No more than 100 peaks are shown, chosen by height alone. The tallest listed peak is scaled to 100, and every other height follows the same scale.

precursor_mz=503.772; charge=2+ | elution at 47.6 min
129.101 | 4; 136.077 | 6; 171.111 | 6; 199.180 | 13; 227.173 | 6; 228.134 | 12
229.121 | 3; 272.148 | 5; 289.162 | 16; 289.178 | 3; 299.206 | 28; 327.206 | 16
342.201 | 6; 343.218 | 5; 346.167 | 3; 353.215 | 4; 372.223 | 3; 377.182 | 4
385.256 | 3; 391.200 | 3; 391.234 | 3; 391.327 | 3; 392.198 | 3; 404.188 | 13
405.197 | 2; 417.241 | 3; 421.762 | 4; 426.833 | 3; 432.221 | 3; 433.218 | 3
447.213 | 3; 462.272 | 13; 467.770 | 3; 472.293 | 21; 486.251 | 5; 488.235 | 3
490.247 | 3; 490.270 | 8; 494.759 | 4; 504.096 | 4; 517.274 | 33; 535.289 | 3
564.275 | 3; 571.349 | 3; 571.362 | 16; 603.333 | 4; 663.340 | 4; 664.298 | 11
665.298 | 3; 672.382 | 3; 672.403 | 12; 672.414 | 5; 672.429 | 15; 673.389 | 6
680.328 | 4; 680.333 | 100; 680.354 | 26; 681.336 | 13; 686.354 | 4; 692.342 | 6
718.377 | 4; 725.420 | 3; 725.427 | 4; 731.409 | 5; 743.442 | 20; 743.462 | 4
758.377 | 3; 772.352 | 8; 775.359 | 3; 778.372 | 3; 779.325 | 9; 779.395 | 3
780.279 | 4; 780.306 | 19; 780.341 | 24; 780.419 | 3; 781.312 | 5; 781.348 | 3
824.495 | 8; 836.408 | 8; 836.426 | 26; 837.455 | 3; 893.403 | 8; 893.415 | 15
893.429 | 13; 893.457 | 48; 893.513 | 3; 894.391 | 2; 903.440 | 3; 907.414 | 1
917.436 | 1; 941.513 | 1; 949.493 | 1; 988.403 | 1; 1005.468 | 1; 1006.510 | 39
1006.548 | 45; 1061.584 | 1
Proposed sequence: LGGVYIDNR (confidence 0.99)
Molecular formula: C44H71N13O14
Monoisotopic mass: 1005.5243 Da
Intensity explained: 40%
Cleavages seen: 7 of 8
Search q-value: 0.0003
Stretches of unproven order: N8-R9
Ion assignments: 136.077 -> Imm-Y, 171.111 -> b2, 228.134 -> b3, 289.162 -> y2, 299.206 -> a4, 327.206 -> b4, 377.182 -> int GGVY, 404.188 -> y3, 462.272 -> a5, 490.270 -> b5, 494.759 -> precursor-H2O^2, 517.274 -> y4, 680.333 -> y5, 681.336 -> y5 iso1, 718.377 -> b7, 779.395 -> y6, 836.426 -> y7, 893.457 -> y8

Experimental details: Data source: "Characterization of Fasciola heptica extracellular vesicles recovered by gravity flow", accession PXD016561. Species of origin: Fasciola hepatica. The study characterises the protein cargo of extracellular vesicles released in vitro by adult Fasciola hepatica and isolated by a gravity flow dialysis method, comparing it with vesicles from differential centrifugation, and tests their immunomodulatory effects on murine dendritic cells. The deposited data are a shotgun proteomics identification of the gravity-flow vesicles. Sample details: material: extracellular vesicles from excretory-secretory products; time: adult stage, 5 h culture; extract: gravity flow dialysis isolation. Digestion protease: trypsin.